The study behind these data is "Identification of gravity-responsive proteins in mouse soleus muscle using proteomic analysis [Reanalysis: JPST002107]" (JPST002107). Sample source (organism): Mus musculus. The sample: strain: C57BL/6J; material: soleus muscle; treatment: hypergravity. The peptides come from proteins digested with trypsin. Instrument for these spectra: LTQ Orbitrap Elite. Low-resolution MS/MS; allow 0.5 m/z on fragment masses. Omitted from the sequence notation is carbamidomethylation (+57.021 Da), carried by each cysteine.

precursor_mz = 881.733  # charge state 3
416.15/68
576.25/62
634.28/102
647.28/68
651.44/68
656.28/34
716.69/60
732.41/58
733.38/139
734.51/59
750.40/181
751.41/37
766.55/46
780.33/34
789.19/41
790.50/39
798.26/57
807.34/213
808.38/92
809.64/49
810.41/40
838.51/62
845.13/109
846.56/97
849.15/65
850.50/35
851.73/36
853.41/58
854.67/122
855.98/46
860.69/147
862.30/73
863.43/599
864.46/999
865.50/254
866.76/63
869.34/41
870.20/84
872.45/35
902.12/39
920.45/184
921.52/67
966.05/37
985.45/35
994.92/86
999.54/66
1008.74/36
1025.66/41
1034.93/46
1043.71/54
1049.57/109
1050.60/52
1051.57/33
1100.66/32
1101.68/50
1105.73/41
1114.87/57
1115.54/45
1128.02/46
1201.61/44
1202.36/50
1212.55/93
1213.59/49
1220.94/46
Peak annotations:
576.25	y5
647.28	y6 +A
807.34	y7 +C
920.45	y8 +I
1049.57	y9 +E
1212.55	y10 +Y
966.05	y18++
1201.61	y23++
863.43	b9-H2O
864.46	b9-NH3
634.28	b14-H2O++ or b14-NH3++
808.38	y7 M+1
865.50	b9-NH3 M+1
1050.60	y9 M+1
1213.59	y10 M+1
First choice: LKQGTQGPAGSSN(deam)GFYEICACPDGK
Confidence: fairly confident
Modified residues: deamidation on N13 | Chemical formula: C111H171N31O40S2 | Explained intensity: 50% | Species: Mus musculus | Residues whose order the peaks leave open: L1-K2, Q3-G7, P8-F15, C21-K25